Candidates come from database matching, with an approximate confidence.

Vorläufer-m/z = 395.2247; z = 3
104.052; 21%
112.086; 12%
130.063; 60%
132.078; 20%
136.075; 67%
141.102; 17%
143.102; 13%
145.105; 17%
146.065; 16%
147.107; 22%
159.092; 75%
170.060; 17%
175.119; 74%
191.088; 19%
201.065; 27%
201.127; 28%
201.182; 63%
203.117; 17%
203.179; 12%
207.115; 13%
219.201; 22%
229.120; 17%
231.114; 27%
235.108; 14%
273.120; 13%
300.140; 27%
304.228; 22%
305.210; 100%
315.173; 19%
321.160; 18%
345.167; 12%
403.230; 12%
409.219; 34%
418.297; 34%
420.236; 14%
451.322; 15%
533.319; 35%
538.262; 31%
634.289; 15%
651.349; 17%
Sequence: (itraq8)-LDLEAYR (confidence 0.95)
PTMs: an iTRAQ 8-plex tag on the N-terminus
Elemental formula: C46[13C]7H86N13[15N]O16
Share of listed intensity explained: 36%
Bonds covered: 5 of 6
Taxon: Felis catus
Ion assignments: 305.210 [whole tag]; 175.119 [y1]; 136.075 [imm(Y)]; 533.319 [b2]; 418.297 [b1]; 409.219 [y3]; 538.262 [y4]; 651.349 [y5]; 112.086 [imm(R-NH3)]

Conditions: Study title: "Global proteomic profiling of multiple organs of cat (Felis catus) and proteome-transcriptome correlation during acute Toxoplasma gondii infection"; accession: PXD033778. Species sampled: Felis catus. Recorded for this sample: time: 7 days post-infection. Proteins were digested with trypsin. The experiment used TripleTOF 5600 as its mass spectrometer.